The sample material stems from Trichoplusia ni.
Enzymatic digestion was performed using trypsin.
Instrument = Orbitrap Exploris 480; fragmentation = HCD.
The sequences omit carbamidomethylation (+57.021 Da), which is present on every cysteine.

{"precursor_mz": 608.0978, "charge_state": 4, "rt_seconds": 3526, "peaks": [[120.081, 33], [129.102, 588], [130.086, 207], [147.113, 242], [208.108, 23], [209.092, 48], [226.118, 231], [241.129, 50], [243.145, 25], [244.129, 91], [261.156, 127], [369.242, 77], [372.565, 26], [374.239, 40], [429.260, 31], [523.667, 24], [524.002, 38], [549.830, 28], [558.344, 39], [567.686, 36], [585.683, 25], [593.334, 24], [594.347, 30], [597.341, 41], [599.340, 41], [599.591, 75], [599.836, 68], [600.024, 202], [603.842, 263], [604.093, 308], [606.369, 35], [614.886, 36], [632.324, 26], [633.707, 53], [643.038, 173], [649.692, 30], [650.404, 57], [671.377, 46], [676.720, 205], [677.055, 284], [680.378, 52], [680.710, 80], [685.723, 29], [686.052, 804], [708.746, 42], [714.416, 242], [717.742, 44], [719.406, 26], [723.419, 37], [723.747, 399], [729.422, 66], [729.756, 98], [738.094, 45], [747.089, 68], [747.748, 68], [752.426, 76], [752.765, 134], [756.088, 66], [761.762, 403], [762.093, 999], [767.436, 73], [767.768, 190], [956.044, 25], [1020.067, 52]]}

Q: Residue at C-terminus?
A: K, that is, lysine.

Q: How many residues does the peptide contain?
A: It contains 20 residues.

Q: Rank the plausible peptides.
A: TRIIPRHLQLAIRNDEELNK - secure

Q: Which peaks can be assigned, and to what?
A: 129.102 (y1-H2O), 130.086 (y1-NH3), 147.113 (y1), 241.129 (b2-NH3), 243.145 (y2-H2O), 244.129 (y2-NH3), 261.156 (y2), 369.242 (b6++), 372.565 (b9+++), 374.239 (y3), 429.260 (b7-NH3++), 523.667 (b13+++), 524.002 (b13+++ M+1), 549.830 (b9-NH3++), 558.344 (b9++), 600.024 (b15+++), 603.842 (parent-NH3++++), 604.093 (parent-NH3++++ M+1), 606.369 (b10-NH3++), 614.886 (b10++), 632.324 (y5), 643.038 (b16+++), 650.404 (b11++), 686.052 (b17+++), 723.747 (b18+++), 761.762 (b19+++), 762.093 (b19+++ M+1), 1020.067 (b17-NH3++)